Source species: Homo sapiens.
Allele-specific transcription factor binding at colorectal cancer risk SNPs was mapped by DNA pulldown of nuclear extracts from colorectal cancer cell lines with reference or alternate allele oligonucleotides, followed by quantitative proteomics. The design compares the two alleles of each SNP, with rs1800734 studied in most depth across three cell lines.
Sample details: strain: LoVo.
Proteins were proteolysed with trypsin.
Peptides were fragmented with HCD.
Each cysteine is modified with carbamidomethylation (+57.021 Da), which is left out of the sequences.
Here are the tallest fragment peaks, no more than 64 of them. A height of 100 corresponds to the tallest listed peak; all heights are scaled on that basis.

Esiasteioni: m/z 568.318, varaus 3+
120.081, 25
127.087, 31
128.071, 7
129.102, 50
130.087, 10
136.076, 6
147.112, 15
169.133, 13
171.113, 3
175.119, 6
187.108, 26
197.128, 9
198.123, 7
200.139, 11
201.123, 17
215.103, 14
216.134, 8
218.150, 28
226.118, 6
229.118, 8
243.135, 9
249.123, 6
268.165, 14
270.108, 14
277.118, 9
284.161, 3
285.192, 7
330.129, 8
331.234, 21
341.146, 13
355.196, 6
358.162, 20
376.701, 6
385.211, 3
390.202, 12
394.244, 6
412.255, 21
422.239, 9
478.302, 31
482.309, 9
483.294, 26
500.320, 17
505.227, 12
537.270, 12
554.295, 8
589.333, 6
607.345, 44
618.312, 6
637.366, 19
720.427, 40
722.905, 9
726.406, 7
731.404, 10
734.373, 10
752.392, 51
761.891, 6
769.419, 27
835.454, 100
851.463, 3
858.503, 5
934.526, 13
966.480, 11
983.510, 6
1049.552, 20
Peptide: KSPVAK[+43.0058]DVDLEFLAK
Confidence in the match: 0.95
Next best: nothing close
Mods: carbamylation on K6 | Chemical formula: C77H127N19O24 | Monoisotopic mass: 1701.9301 Da | Intensity explained: 82% | Cleavages seen: 12 of 14 | Species: Homo sapiens | Residues the ladder does not order: K1-S2, P3-V4
Interpreted peaks:
120.081: F immonium
129.102: y1-H2O
130.087: y1-NH3
147.112: y1
169.133: PV-CO internal
171.113: VA internal
187.108: DV-CO internal
197.128: PV internal
198.123: b2-H2O
200.139: y2-H2O
201.123: y2-NH3
215.103: DV internal
216.134: b2
218.150: y2
229.118: DL internal
243.135: LE internal
249.123: EF-CO internal
268.165: PVA internal
277.118: EF internal
284.161: SPV internal
285.192: a3
330.129: DVD internal
331.234: y3
355.196: SPVA internal
358.162: DLE internal
376.701: b7-NH3^2+
385.211: b7^2+
390.202: LEF internal
394.244: b4-H2O
412.255: b4
478.302: y4
483.294: b5
505.227: DLEF internal
554.295: PVAK[+43.0058]D internal
589.333: y5-H2O
607.345: y5
637.366: b6-NH3
720.427: y6
752.392: b7-NH3
769.419: b7
835.454: y7
851.463: b8-NH3
934.526: y8
966.480: b9-NH3
983.510: b9
1049.552: y9